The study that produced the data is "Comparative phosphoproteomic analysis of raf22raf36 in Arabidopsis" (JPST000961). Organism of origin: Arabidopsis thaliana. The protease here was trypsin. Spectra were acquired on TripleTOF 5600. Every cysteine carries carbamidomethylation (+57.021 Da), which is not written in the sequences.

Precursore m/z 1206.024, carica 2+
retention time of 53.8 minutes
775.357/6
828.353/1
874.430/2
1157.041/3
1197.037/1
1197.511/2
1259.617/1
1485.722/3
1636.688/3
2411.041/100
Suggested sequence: NSLESGNGS[+79.9663]PEANSLVGNDENVK, probability 45%; NSLES[+79.9663]GNGSPEANSLVGNDENVK, probability 10%; NS[+79.9663]LESGNGSPEANSLVGNDENVK, probability 5%; something else, probability 40%
These differ only in where the modification sits.
Precursor neutral mass: 2410.033 Da
Peak identities (first sequence): parent = 2411.041 | y7 = 775.357 | y14 = 1485.722 | parent-H3PO4 2+ = 1157.041 | b16 = 1636.688 | parent-NH3 2+ = 1197.511 | y8 = 874.430 | b9-H3PO4 = 828.353 | y12 = 1259.617